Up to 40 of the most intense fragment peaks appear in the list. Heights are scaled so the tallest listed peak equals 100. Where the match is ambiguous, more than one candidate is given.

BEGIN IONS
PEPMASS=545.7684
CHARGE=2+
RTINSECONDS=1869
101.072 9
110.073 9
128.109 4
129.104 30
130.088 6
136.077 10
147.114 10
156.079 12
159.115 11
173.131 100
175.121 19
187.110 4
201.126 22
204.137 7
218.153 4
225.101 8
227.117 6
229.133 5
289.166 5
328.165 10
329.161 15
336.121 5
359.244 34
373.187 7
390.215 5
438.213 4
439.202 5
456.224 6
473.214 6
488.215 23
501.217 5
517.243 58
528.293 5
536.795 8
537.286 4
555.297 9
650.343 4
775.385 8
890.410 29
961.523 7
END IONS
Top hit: TVDGYVQTAH
Probability correct: 99%
Mods: none; Elemental formula: C47H71N13O17; Calculated mass: 1089.5091 Da
Annotated peaks: y1 156.079, y2 227.117, y3 328.165, y4 456.224, y5 555.297, y7 775.385, y8 890.410, b2 201.126, y4-H2O 438.213, y4-NH3 439.202, y5-H2O 537.286, a2 173.131, int. DGY 336.121, immonium Q 101.072, immonium H 110.073, immonium Y 136.077

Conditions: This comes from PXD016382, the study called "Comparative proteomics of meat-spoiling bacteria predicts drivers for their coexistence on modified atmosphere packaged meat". Sample conditions: material: bacterial cells; medium: meat simulation medium; time: exponential growth phase. The protease used was trypsin. Data were collected with HCD fragmentation on Q Exactive HF-X.